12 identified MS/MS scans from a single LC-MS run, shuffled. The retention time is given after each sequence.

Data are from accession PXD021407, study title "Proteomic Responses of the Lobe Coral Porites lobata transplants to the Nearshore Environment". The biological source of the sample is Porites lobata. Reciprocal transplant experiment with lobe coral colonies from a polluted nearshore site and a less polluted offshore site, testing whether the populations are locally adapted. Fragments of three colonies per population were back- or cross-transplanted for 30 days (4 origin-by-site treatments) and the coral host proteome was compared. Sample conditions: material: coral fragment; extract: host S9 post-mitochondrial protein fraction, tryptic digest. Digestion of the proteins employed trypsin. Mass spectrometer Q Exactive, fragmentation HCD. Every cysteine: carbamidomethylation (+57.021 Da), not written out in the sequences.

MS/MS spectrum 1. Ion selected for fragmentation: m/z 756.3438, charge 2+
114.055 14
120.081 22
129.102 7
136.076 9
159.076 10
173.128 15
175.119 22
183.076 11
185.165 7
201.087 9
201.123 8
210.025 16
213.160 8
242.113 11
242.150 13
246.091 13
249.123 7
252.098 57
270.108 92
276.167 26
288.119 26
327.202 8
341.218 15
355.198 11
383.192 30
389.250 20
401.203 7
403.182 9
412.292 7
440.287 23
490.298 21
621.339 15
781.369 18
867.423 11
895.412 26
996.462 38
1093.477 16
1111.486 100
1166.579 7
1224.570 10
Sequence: [+42.0106]-ASSIDTNCMTLTR
Chance of being right: 99%
Fragment ions: b_1 (114.055), internal SI-CO (173.128), y_1 (175.119), b_2-H2O (183.076), b_2 (201.087), internal SI (201.123), b_3-H2O (270.108), y_2 (276.167), b_3 (288.119), b_4-H2O (383.192), y_3 (389.250), b_4 (401.203), internal SSID (403.182), y_4 (490.298), y_5 (621.339), y_6 (781.369), y_7 (895.412), y_8 (996.462), y_9-H2O (1093.477), y_9 (1111.486), y_10 (1224.570)
Elution time: 55.1 minutes

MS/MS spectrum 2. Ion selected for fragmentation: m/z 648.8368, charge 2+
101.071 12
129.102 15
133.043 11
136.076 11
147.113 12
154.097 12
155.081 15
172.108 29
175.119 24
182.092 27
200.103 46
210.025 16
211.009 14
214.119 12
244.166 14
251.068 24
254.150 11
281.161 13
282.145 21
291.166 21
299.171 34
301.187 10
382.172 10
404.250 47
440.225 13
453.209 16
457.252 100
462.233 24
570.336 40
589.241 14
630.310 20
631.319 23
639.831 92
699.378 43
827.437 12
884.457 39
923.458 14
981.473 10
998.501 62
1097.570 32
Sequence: QAVNGQELPNAR
Chance of being right: 99%
Fragment ions: a_1 (101.071), a_2 (172.108), y_1 (175.119), b_2-H2O (182.092), b_2 (200.103), internal VN (214.119), b_3-H2O (281.161), b_3-NH3 (282.145), b_3 (299.171), y_4-NH3 (440.225), b_5-NH3 (453.209), y_4 (457.252), y_5 (570.336), p-H2O²⁺ (639.831), y_6 (699.378), y_7 (827.437), y_8 (884.457), y_9-NH3 (981.473), y_9 (998.501), y_10 (1097.570)
Elution time: 31.3 minutes

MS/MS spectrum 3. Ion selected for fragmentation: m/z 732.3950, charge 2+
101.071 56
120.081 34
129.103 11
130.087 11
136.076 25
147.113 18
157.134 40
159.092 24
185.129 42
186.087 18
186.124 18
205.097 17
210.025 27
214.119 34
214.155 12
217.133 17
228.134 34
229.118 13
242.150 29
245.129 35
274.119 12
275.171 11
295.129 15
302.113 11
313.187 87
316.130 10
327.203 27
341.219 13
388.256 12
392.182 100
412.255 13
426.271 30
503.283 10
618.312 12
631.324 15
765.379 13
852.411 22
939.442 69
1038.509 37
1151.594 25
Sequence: ALQLVSSFDDLQK
Chance of being right: 90%
Fragment ions: immonium Q (101.071), immonium F (120.081), y_1-H2O (129.103), y_1-NH3 (130.087), y_1 (147.113), a_2 (157.134), b_2 (185.129), internal LQ-CO (214.155), internal DL (229.118), internal LQ (242.150), y_2 (275.171), b_3 (313.187), internal QLV (341.219), y_3 (388.256), b_4 (426.271), y_4 (503.283), y_5 (618.312), y_11-H2O²⁺ (631.324), y_6 (765.379), y_7 (852.411), y_8 (939.442), y_9 (1038.509), y_10 (1151.594)
Elution time: 67.3 minutes

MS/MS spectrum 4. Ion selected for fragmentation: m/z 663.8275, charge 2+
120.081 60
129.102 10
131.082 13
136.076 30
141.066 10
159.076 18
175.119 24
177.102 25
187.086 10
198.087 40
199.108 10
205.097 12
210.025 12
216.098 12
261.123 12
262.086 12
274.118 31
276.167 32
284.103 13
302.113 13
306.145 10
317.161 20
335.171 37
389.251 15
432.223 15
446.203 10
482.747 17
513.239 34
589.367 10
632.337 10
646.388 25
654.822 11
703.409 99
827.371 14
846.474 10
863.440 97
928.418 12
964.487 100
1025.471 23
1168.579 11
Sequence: GTGFTCGGSLITR
Chance of being right: 99%
Fragment ions: immonium F (120.081), a_2 (131.082), b_2-H2O (141.066), b_2 (159.076), y_1 (175.119), internal GF-CO (177.102), b_3-H2O (198.087), internal GF (205.097), b_3 (216.098), internal TC (262.086), y_2 (276.167), internal TGF (306.145), y_3 (389.251), y_8²⁺ (432.223), b_5-H2O (446.203), y_9²⁺ (482.747), y_5 (589.367), y_6 (646.388), p-H2O²⁺ (654.822), y_7 (703.409), y_8 (863.440), y_9 (964.487), y_11 (1168.579)
Elution time: 48.3 minutes

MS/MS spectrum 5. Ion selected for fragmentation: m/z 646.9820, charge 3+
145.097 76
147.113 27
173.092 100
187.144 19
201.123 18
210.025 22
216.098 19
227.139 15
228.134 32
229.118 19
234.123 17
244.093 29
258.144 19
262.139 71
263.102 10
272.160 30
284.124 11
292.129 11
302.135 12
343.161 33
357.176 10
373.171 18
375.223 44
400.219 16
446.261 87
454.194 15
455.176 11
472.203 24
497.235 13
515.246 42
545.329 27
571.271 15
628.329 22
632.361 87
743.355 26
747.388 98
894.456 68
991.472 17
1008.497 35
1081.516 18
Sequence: TAVQDLDSTNFDSVALDK
Chance of being right: 99%
Fragment ions: a_2 (145.097), y_1 (147.113), b_2 (173.092), internal DL-CO (201.123), internal TN (216.098), internal VQ (228.134), internal DL (229.118), internal QD (244.093), internal SVA (258.144), y_2 (262.139), internal FD (263.102), b_3 (272.160), internal DSV-H2O (284.124), internal DSV (302.135), internal VQD (343.161), internal QDL (357.176), internal DSVA (373.171), y_3 (375.223), b_4 (400.219), y_4 (446.261), internal QDLD (472.203), b_5-H2O (497.235), b_5 (515.246), y_5 (545.329), b_6 (628.329), y_6 (632.361), b_7 (743.355), y_7 (747.388), y_8 (894.456), y_9-NH3 (991.472), y_9 (1008.497)
Elution time: 61.4 minutes

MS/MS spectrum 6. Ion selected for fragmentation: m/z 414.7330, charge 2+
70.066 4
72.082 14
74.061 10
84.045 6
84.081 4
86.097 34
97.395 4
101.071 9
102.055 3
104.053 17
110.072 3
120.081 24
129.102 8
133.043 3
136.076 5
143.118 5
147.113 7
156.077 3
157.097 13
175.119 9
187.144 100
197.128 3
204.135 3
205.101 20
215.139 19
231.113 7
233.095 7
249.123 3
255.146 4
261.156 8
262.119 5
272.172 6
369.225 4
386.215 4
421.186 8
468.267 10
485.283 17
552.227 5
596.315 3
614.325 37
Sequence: TLEVNPR
Chance of being right: 99%
Fragment ions: immonium P (70.066), immonium V (72.082), a_1 (74.061), immonium E-H2O (84.045), immonium L/I (86.097), immonium E (102.055), y_1 (175.119), a_2 (187.144), b_2-H2O (197.128), b_2 (215.139), y_2-NH3 (255.146), y_2 (272.172), y_3 (386.215), y_4 (485.283), y_5-H2O (596.315), y_5 (614.325)
Elution time: 27.6 minutes

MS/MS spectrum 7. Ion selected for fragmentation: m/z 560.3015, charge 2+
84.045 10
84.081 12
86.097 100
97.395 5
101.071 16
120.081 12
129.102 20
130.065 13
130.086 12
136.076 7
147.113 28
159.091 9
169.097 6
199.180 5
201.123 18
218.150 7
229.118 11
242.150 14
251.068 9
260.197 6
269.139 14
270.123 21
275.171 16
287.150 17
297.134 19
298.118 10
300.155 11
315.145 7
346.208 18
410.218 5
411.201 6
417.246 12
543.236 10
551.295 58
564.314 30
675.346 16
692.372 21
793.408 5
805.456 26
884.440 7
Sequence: QWLQFAAGAK
Chance of being right: 99%
Fragment ions: immonium Q-NH3 (84.045), immonium K-NH3 (84.081), immonium L/I (86.097), a_1 (101.071), immonium F (120.081), y_1-H2O (129.102), y_1-NH3 (130.086), y_1 (147.113), immonium W (159.091), y_2-NH3 (201.123), y_2 (218.150), internal LQ (242.150), y_3 (275.171), a_2 (287.150), b_2-H2O (297.134), b_2-NH3 (298.118), b_2 (315.145), y_4 (346.208), b_3-H2O (410.218), b_3-NH3 (411.201), y_5 (417.246), p-H2O²⁺ (551.295), y_6 (564.314), y_7-NH3 (675.346), y_7 (692.372), y_8 (805.456), b_8-H2O (884.440)
Elution time: 60.2 minutes

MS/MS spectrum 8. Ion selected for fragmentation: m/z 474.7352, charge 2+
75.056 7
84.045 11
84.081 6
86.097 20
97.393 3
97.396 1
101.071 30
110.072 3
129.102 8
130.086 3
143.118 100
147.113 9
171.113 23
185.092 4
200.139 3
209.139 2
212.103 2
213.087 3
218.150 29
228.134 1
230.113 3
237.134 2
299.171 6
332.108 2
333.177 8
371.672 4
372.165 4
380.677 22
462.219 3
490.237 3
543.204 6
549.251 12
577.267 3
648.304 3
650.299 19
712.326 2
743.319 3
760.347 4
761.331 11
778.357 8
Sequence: GIQTSEDAK
Chance of being right: 99%
Fragment ions: immonium E-H2O (84.045), immonium K-NH3 (84.081), immonium L/I (86.097), immonium Q (101.071), y_1-H2O (129.102), y_1-NH3 (130.086), a_2 (143.118), y_1 (147.113), b_2 (171.113), y_2-H2O (200.139), internal QT-H2O (212.103), y_2 (218.150), internal QT (230.113), b_3 (299.171), internal SED (332.108), y_3 (333.177), y_7-H2O²⁺ (380.677), y_4 (462.219), y_5 (549.251), y_6 (650.299), y_7-H2O (760.347), y_7-NH3 (761.331), y_7 (778.357)
Elution time: 17.2 minutes

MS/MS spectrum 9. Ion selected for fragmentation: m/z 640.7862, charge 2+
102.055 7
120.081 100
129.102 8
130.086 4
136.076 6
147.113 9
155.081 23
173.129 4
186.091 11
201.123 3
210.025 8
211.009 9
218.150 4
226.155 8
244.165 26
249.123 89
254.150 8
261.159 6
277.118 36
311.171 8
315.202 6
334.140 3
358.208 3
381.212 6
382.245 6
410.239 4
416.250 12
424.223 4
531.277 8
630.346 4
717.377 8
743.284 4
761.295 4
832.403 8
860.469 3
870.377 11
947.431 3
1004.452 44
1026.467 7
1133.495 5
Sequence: FEGDDSVDTAPK
Chance of being right: 99%
Fragment ions: immonium E (102.055), immonium F (120.081), y_1-H2O (129.102), y_1-NH3 (130.086), y_1 (147.113), y_2-H2O (226.155), y_2 (244.165), a_2 (249.123), b_2 (277.118), y_3 (315.202), b_3 (334.140), y_4 (416.250), y_5 (531.277), y_6 (630.346), y_7 (717.377), y_8 (832.403), y_9 (947.431), y_10 (1004.452), y_11 (1133.495)
Elution time: 31.1 minutes

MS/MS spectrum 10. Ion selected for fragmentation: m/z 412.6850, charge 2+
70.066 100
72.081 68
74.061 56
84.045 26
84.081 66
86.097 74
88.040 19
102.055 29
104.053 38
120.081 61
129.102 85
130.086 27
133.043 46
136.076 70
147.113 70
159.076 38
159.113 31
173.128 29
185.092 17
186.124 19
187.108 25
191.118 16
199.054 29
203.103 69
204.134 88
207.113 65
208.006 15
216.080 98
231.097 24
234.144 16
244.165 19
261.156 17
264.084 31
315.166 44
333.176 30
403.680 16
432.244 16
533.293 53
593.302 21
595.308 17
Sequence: CMTVEGK
Chance of being right: 99%
Fragment ions: immonium V (72.081), immonium T (74.061), immonium E-H2O (84.045), immonium K-NH3 (84.081), immonium E (102.055), immonium M (104.053), y_1-H2O (129.102), y_1-NH3 (130.086), a_1 (133.043), y_1 (147.113), y_2-H2O (186.124), y_2-NH3 (187.108), y_2 (204.134), a_2 (264.084), y_3-H2O (315.166), y_3 (333.176), p-H2O²⁺ (403.680), y_4 (432.244), y_5 (533.293)
Elution time: 20.4 minutes

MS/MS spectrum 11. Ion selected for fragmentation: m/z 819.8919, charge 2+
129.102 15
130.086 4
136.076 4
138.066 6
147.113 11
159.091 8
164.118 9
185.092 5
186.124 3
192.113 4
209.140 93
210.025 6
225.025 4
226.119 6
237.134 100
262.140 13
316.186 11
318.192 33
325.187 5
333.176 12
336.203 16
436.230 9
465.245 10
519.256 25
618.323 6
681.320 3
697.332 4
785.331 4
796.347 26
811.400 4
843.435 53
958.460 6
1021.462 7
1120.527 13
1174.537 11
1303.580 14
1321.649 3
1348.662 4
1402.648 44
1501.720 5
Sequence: HVVESEDPQVWADK
Chance of being right: 99%
Fragment ions: y_1-H2O (129.102), y_1-NH3 (130.086), y_1 (147.113), immonium W (159.091), a_2 (209.140), internal PQ (226.119), b_2 (237.134), y_2 (262.140), b_3-H2O (318.192), internal PQV (325.187), y_3 (333.176), b_3 (336.203), b_4 (465.245), y_4 (519.256), y_5 (618.323), b_6 (681.320), internal PQVWAD (697.332), b_7 (796.347), y_7 (843.435), y_8 (958.460), b_9 (1021.462), b_10 (1120.527), y_10 (1174.537), y_11 (1303.580), y_12 (1402.648), y_13 (1501.720)
Elution time: 42.8 minutes

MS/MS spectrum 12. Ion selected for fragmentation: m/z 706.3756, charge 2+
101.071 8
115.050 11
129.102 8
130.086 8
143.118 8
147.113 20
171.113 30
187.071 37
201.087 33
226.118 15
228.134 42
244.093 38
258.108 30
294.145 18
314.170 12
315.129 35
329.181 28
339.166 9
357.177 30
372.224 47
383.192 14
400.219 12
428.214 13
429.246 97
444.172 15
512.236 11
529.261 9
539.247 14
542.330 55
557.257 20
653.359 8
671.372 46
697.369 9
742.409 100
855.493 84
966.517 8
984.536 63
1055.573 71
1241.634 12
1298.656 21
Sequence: LGGEAELAELGPQK
Chance of being right: 99%
Fragment ions: immonium Q (101.071), internal GG (115.050), y_1-H2O (129.102), y_1-NH3 (130.086), a_2 (143.118), y_1 (147.113), b_2 (171.113), internal GE (187.071), internal EA (201.087), internal PQ (226.118), b_3 (228.134), internal GGE (244.093), internal GEA (258.108), internal AEL (314.170), internal GGEA (315.129), a_4 (329.181), b_4-H2O (339.166), b_4 (357.177), y_3 (372.224), a_5 (400.219), b_5 (428.214), y_4 (429.246), a_6 (529.261), b_6-H2O (539.247), y_5 (542.330), b_6 (557.257), y_6-H2O (653.359), y_6 (671.372), p-H2O²⁺ (697.369), y_7 (742.409), y_8 (855.493), y_9-H2O (966.517), y_9 (984.536), y_10 (1055.573), y_12 (1241.634), y_13 (1298.656)
Elution time: 52.2 minutes